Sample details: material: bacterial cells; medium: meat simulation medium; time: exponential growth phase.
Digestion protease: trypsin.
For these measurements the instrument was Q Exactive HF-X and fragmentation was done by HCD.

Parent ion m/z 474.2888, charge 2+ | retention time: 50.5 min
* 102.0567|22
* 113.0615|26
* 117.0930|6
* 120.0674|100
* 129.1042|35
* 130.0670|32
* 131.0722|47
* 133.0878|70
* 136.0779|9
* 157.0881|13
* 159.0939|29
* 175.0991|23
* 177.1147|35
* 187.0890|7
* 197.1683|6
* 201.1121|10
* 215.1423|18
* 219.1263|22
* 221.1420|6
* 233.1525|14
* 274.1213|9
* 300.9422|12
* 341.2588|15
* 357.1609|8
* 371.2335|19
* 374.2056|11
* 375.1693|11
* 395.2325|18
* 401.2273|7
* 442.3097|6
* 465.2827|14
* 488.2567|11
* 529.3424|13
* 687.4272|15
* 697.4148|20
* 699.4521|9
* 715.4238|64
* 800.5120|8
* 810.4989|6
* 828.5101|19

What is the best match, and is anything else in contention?
1. KLVTSWLT (99%)

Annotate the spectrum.
120.0674 y1, 233.1525 y2, 341.2588 b3, 442.3097 b4, 529.3424 b5, 715.4238 b6, 828.5101 b7, 102.0567 y1-18, 215.1423 y2-18, 401.2273 y3-18, 488.2567 y4-18, 697.4148 b6-18, 810.4989 b7-18, 687.4272 a6, 800.5120 a7, 465.2827 precursor-18(2+), 274.1213 int SW, 357.1609 int TSW-18, 375.1693 int TSW, 159.0939 immonium W

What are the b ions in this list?
b3, b4, b5, b6 and b7.

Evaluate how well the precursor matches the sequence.
Calc. m/z 474.2817, error +15.1 ppm.

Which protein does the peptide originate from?
1-deoxy-D-xylulose 5-phosphate reductoisomerase (dxr, A0A7Z8CXP3, Carnobacterium divergens), residues 374 to 381.

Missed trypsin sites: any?
1 in total, after K1.